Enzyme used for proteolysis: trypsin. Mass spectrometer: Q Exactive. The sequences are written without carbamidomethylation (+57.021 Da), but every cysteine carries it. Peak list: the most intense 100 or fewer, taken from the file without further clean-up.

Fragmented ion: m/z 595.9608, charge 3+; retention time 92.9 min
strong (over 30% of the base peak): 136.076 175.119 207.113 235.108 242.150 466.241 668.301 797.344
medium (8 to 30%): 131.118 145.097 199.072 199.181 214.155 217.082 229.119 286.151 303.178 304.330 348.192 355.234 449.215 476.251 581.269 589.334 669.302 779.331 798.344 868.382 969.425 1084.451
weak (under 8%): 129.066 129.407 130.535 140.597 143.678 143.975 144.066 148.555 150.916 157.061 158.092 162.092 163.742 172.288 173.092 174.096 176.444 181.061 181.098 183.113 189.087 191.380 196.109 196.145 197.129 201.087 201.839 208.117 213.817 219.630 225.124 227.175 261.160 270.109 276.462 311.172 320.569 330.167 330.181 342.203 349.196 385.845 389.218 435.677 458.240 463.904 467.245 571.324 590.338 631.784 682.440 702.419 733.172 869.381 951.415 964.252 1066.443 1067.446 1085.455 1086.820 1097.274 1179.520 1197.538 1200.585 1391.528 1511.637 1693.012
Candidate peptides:
  SFLQIIDTAESDYQR: 99%
Elemental formula: C78H120N20O28
Calculated mass: 1784.8581 Da
Intensity explained: 84%
Cleavages seen: 13 of 14
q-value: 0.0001
Fragment assignments: a2 (207.113), y3 (466.241), LQ internal (242.150), y5 (668.301), b2 (235.108), y6 (797.344), imm. Y (136.076), y1 (175.119), b3 (348.192), y4 (581.269), b4 (476.251), y7 (868.382), b5 (589.334), y2 (303.178), DT-H2O internal (199.072), LQ-CO internal (214.155), LQI internal (355.234), y9 (1084.451), ID internal (229.119), TA-CO internal (145.097), y6-H2O (779.331), II-CO internal (199.181), y8 (969.425), y6 isotope (798.344), y5 isotope (669.302), y2-NH3 (286.151), DT internal (217.082), y3-NH3 (449.215), TA internal (173.092), AE internal (201.087), y9-H2O (1066.443), y3 isotope (467.245), IID internal (342.203), b5 isotope (590.338), a2 isotope (208.117), II internal (227.175), b3-H2O (330.181), b4-H2O (458.240), FLQ internal (389.218), y9 isotope (1085.455), FL internal (261.160), b3 isotope (349.196), y10 (1197.538), b5-H2O (571.324), y10-H2O (1179.520), DT-CO internal (189.087), y1-NH3 (158.092), y9-H2O isotope (1067.446), b6 (702.419), IDT internal (330.167), y7 isotope (869.381), y8-H2O (951.415)